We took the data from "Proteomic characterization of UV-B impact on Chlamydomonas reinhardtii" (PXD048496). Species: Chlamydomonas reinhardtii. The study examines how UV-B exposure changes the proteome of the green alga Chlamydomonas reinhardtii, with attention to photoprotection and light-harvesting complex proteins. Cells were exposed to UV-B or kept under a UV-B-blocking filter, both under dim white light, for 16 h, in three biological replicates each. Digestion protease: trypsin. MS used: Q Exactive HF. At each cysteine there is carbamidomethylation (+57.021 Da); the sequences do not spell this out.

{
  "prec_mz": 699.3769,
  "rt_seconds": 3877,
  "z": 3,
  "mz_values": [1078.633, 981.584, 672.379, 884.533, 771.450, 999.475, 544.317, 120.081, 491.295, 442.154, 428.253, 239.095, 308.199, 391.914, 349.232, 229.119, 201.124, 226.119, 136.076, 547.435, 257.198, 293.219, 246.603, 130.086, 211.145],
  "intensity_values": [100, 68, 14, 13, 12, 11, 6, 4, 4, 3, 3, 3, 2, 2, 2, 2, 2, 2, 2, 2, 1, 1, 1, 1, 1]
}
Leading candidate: EVIDNQTFAPPLVQLQQR
Probability: 0.90
PTMs: none
Formula: C93H150N26O29
Calculated mass: 2095.1062 Da
Matched intensity: 87%
Cleavages seen: 7 of 17
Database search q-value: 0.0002
Protein: Eukaryotic translation initiation factor 3 subunit E (CHLRE_12g498100v5, A8JGK5)
Position in protein: 197-214
Observed mass: 2095.109 Da
Stretches of unproven order: E1-V2, I3-A9, L15-R18
Matched peaks: 1078.633 y9 | 981.584 y8 | 672.379 y5 | 884.533 y7 | 771.450 y6 | 544.317 y4 | 120.081 imm F | 491.295 y8²⁺ | 308.199 internal PPL | 229.119 b2 | 201.124 a2 | 211.145 internal PL